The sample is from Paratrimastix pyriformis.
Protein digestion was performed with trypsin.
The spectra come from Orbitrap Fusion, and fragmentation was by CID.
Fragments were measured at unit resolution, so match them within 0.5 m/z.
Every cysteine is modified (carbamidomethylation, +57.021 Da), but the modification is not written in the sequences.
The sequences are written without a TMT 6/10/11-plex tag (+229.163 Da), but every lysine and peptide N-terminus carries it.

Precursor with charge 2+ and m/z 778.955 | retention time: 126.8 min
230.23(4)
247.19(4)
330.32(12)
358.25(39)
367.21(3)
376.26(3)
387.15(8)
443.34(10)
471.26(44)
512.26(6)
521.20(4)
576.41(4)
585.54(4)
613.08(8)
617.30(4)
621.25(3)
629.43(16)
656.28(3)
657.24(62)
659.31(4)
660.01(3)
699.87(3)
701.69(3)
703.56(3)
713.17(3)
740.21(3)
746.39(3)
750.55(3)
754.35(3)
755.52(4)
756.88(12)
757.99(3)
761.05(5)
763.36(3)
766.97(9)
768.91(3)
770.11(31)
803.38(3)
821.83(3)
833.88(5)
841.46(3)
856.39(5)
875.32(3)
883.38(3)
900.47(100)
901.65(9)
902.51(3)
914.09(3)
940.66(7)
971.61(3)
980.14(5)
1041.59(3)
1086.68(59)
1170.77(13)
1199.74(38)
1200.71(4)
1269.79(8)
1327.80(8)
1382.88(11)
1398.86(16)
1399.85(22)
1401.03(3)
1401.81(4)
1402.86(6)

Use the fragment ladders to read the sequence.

With m/z 778.955 and charge 2+, the precursor has a neutral mass of 1555.895 Da.

Reading from the C-terminal end, the y series starts at water plus a proton (19.018):
y ion 387.15: +368.13 = a gap (residues unknown)
y ion 617.30: +230.15 = possibly D + D, or E + T, or M + V (order not shown)
y ion 803.38: +186.08 = possibly W, or A + D, or E + G, or S + V (order not shown)
y ion 900.47: +97.09 = P
y ion 1086.68: +186.21 = W
y ion 1199.74: +113.06 = L/I
Remainder from the last y ion to MH+: 357.16 = Q with the terminal +229.16

Reading the b ions from the N-terminus, with a proton (1.007) as the start:
b1 358.25: +357.24 = Q with the terminal +229.16
b2 471.26: +113.01 = L/I
b3 657.24: +185.98 = W
b4 754.35: +97.11 = P
b5 841.46: +87.11 = S
b6 940.66: +99.20 = V
b7 1041.59: +100.93 = T
b8 1170.77: +129.18 = E
b9 1269.79: +99.02 = V
b10 1382.88: +113.09 = L/I
Gap from the last b ion to MH+ - H2O: 156.01 = R

The matched peptide reads QLWPSVTEVLR and has a calculated mass of 1555.893 Da. The steps do not tell L from I, so the letters chosen there are not shown by the ladders.

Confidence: 0.99
Fragment matches: 330.32 a1, 358.25 b1, 387.15 y3, 443.34 a2, 471.26 b2, 617.30 y5, 629.43 a3, 657.24 b3, 754.35 b4, 770.11 parent-H2O^2+, 803.38 y7, 841.46 b5, 900.47 y8, 901.65 y8 13C, 940.66 b6, 1041.59 b7, 1086.68 y9, 1170.77 b8, 1199.74 y10, 1200.71 y10 13C, 1269.79 b9, 1382.88 b10